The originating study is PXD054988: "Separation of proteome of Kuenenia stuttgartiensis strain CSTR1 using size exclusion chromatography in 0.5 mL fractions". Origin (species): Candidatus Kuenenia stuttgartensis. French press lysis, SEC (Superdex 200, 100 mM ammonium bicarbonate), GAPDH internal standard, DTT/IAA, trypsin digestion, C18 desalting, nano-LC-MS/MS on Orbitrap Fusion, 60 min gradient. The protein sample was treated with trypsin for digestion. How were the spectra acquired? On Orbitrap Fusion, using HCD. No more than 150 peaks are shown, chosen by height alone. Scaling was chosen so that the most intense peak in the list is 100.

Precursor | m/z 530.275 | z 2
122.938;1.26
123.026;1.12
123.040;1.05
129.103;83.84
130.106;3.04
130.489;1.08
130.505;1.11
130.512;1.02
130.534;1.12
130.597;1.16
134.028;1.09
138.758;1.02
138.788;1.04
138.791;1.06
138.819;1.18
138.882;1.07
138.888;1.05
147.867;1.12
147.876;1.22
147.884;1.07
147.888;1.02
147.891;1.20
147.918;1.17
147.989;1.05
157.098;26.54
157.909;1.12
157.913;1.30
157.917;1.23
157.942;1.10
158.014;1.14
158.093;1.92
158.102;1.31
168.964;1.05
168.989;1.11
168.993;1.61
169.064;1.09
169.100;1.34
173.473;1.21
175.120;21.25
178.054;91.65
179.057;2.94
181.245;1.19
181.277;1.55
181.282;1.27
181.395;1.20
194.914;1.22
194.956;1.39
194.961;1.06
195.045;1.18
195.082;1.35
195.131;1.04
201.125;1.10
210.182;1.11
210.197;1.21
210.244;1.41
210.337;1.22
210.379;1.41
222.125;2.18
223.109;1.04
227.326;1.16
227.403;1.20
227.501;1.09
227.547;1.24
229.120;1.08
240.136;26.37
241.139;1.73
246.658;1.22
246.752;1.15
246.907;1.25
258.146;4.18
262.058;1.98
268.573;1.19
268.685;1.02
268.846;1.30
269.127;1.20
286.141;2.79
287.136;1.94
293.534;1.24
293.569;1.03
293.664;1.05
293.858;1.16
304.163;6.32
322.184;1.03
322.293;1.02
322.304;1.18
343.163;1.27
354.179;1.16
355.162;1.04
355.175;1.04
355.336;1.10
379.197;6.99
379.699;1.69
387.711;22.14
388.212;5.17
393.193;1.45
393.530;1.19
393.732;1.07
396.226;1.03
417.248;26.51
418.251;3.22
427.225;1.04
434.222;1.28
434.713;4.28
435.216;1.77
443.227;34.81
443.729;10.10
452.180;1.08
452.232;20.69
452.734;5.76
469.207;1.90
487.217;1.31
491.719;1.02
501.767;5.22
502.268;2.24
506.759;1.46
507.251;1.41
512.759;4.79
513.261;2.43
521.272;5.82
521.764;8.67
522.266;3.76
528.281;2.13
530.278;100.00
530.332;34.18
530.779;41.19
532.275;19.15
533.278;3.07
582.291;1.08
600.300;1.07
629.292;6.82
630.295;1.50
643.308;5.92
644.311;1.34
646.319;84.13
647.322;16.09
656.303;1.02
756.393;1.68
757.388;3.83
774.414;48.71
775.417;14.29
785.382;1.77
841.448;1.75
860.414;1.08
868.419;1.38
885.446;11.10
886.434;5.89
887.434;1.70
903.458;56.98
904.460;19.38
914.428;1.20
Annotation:
530.278  parent++
646.319  y5
129.103  a2
903.458  y7
774.414  y6
530.779  parent++ isotope
157.098  b2
417.248  y3
387.711  y6++
175.120  y1
452.232  y7++
904.460  y7 isotope
532.275  y4
647.322  y5 isotope
775.417  y6 isotope
521.764  parent-NH3++
379.197  y6-NH3++
629.292  y5-NH3
304.163  y2
643.308  b6
886.434  y7-NH3
521.272  parent-H2O++
452.734  y7++ isotope
501.767  y8++
388.212  y6++ isotope
434.713  b8-NH3++
258.146  a3
757.388  y6-NH3
522.266  parent-NH3++ isotope
418.251  y3 isotope
533.278  y4 isotope
130.106  a2 isotope
286.141  b3
502.268  y8++ isotope
528.281  b5
287.136  y2-NH3
158.093  y1-NH3
435.216  b8-NH3++ isotope
887.434  y7-NH3 isotope
379.699  y6-NH3++ isotope
756.393  b7
630.295  y5-NH3 isotope
644.311  b6 isotope
487.217  internal EKND
343.163  internal NDL
201.125  internal VE-CO
229.120  internal VE
396.226  b4-H2O
Ranked matches: {"GVEKNDLER": "secure"}
Intensity explained: 68%
Backbone bonds with an ion: 8 of 8
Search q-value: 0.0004